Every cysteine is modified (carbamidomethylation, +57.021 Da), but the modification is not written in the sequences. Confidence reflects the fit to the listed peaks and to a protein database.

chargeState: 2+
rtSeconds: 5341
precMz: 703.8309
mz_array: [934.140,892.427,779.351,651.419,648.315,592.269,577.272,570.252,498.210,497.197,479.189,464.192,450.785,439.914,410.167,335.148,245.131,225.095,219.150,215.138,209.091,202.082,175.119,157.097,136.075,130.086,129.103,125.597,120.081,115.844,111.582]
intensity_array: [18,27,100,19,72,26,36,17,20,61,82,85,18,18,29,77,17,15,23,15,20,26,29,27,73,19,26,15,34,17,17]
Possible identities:
* EPSNSLMAIECR, 90%
Modified residues: only the fixed ones; Error: +10.1 ppm; Intensity explained: 54%; Source protein: Peroxisome proliferator-activated receptor gamma (PPARG, P37231); Organism: Homo sapiens; Precursor neutral mass: 1405.647 Da; Order not fixed by the main ion series: E1-S5
What each peak is:
779.351: y6
464.192: y3
335.148: y2
648.315: y5
497.197: b5-18
577.272: y4
175.119: y1
410.167: b4-18
892.427: y7
202.082: internal SN
209.091: b2-18
245.131: internal LM

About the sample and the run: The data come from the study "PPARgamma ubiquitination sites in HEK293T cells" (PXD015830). Material from Homo sapiens was analysed. The sample: strain: HEK293T. For digestion, trypsin was used. Instrument of acquisition: Q Exactive.